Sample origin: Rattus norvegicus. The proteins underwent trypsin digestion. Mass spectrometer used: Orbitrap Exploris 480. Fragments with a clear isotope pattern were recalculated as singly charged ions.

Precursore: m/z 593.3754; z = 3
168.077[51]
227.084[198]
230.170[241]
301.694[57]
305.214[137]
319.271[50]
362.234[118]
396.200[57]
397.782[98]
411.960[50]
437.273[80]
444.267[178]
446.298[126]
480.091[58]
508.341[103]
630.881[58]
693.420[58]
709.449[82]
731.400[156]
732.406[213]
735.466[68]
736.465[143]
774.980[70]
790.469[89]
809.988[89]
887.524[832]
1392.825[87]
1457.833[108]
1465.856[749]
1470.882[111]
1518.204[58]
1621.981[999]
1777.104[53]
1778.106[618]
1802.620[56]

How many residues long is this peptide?
Residue count: 9.

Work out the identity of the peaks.
508.341 = y2 +GK(tmtpro), 693.420 = y4 +GQ, 790.469 = y5 +P, 887.524 = y6 +P, 444.267 = y6++, 362.234 = b1 +(tmtpro)-G, 446.298 = b3++ +PK(tmtpro), 1778.106 = parent, 305.214 = whole tag

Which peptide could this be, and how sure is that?
(tmtpro)-GPK(tmtpro)PPGQGK(tmtpro)
How sure: 99%

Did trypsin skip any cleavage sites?
No.

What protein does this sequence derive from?
NAC alpha domain containing (Nacad, A0ABK0L8A8), residues 1198 to 1206.